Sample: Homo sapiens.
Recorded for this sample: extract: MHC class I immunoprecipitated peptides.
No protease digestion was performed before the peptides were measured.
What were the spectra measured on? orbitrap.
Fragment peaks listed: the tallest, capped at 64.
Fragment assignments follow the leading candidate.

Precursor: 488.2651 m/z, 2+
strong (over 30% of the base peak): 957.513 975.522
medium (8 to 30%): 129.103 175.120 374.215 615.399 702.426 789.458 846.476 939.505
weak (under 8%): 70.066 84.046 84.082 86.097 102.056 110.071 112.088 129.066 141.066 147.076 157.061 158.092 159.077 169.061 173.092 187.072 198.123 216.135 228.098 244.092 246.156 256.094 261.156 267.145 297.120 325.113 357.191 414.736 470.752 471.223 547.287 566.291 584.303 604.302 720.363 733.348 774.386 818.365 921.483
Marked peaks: E-H2O immonium (84.046) | K-NH3 immonium (84.082) | L/I immonium (86.097) | a1 (102.056) | R-NH3 immonium (112.088) | y1-NH3 (158.092) | a2 (159.077) | b2-H2O (169.061) | y1 (175.120) | b2 (187.072) | y2 (246.156) | b3-H2O (256.094) | y3-NH3 (357.191) | y3 (374.215) | y8-H2O++ (414.736) | b5-H2O (471.223) | b6-H2O (584.303) | y5 (615.399) | y6 (702.426) | y7 (789.458) | y8 (846.476) | parent (975.522)
Best hit: EGSSKIQAR, 0.99
Chemical formula: C39H70N14O15; Monoisotopic mass: 974.5145 Da; Share of listed intensity explained: 54%; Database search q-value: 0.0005; Source protein: ELL-associated factor 1 (EAF1, Q96JC9); Protein positions: 114-122; Species: Homo sapiens; Observed mass: 974.516 Da; Stretches of unproven order: K5-I6